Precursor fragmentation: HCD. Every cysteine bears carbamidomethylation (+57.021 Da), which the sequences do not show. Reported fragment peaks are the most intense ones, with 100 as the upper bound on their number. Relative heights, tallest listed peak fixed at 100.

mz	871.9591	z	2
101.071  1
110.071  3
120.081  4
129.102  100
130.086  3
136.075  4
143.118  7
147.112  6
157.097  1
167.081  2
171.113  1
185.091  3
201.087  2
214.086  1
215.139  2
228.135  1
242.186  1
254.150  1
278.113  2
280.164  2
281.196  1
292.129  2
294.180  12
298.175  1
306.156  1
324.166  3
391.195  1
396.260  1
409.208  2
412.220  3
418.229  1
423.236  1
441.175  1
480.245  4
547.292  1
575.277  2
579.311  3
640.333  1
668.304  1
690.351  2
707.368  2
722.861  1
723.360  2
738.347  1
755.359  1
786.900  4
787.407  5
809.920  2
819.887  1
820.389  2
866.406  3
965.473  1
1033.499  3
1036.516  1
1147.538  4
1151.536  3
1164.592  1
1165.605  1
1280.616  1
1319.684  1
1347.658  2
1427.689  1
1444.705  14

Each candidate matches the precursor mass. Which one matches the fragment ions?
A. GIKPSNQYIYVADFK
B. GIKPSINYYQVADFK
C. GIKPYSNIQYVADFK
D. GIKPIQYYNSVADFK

Final answer: B, GIKPSINYYQVADFK. b and y ions matched to peaks: 12 for A, 15 for B, 12 for C and 12 for D.

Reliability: 99%
Fragment assignments:
- 101.071: Imm-Q
- 120.081: Imm-F
- 129.102: y1-H2O
- 130.086: y1-NH3
- 136.075: Imm-Y
- 143.118: a2
- 147.112: y1
- 171.113: b2
- 280.164: int(PSI-H2O)
- 281.196: b3-H2O
- 294.180: y2
- 298.175: int(PSI)
- 391.195: y3-H2O
- 396.260: b4
- 409.208: y3
- 412.220: int(PSIN)
- 441.175: int(NYY)
- 480.245: y4
- 575.277: int(PSINY)
- 579.311: y5
- 690.351: y6-NH3
- 707.368: y6
- 722.861: y12²⁺
- 723.360: y12²⁺+i
- 738.347: int(PSINYY)
- 786.900: y13²⁺
- 787.407: y13²⁺+i
- 1033.499: y8
- 1147.538: y9
- 1164.592: b10
- 1165.605: b10+i
- 1347.658: y11
- 1427.689: y12-NH3
- 1444.705: y12